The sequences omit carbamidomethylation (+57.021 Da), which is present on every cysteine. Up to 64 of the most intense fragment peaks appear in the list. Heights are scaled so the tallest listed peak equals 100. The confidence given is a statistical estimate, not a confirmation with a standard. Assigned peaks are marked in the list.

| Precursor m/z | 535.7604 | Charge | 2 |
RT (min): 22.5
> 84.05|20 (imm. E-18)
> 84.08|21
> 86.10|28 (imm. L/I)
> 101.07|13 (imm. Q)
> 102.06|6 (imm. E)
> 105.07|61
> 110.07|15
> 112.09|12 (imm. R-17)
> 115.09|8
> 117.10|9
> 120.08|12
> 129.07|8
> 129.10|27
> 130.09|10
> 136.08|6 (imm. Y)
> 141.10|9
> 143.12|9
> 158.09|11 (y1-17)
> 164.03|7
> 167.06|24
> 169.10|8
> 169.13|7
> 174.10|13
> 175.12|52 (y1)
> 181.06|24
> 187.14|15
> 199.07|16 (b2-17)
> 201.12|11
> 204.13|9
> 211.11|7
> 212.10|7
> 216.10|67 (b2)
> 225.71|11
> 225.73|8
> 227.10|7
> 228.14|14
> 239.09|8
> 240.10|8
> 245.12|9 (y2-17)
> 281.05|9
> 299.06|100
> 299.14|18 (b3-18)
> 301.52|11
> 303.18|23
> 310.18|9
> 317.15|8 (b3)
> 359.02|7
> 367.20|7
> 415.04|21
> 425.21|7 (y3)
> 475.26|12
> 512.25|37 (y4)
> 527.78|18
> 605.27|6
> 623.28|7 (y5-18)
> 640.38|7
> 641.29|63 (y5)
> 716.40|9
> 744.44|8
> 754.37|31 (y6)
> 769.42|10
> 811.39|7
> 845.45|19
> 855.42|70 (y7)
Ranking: {"SQTIESYSR": "99%"}
Mods: none
Elemental formula: C44H71N13O18
Monoisotopic mass: 1069.5040 Da
Explained intensity: 42%
Bonds covered: 6 of 8
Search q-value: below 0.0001

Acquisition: The sample was prepared from Streptomyces peucetius subsp. caesius. Cleaved with trypsin. Note that the data were acquired on Q Exactive HF with HCD fragmentation.